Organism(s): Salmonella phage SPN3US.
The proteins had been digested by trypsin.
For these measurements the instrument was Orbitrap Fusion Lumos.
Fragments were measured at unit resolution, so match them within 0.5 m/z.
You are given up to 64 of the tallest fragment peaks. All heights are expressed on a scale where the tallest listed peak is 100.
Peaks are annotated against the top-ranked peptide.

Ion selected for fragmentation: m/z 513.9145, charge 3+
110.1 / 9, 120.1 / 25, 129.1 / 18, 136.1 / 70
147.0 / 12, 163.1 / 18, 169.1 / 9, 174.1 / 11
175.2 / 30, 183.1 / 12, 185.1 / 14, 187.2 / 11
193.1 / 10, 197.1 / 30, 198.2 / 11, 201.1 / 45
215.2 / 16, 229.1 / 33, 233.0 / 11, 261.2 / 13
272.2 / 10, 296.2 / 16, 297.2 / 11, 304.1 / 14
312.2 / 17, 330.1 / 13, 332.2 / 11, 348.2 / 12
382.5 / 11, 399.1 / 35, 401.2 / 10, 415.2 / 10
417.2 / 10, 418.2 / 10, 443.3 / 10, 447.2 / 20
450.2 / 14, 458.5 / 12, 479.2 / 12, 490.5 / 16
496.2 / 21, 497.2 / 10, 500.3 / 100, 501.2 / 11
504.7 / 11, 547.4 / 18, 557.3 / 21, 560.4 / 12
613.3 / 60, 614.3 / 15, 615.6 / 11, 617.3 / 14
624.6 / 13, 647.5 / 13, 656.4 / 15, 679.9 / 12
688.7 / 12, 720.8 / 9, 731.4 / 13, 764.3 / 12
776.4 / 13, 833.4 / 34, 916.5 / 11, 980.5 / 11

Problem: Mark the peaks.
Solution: y4 500.3; Y immonium 136.1; y5 613.3; a2 201.1; y3 399.1; y7 833.4; b2 229.1; y1 175.2; b3 447.2; y9++ 547.4; y2 312.2; y10++ 656.4; y5 iso1 614.3; y6 776.4; b6 764.3; b4 560.4; y8 980.5; y4 iso1 501.2; y7++ 417.2; y11++ 720.8; H immonium 110.1

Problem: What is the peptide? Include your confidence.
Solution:
1. VEW[Dioxidation]LM[Oxidation]GYLTSHR (confidence 90%)

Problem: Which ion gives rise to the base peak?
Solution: At m/z 500.3: y4, corresponding to the last 4 residues (TSHR), charge 1+.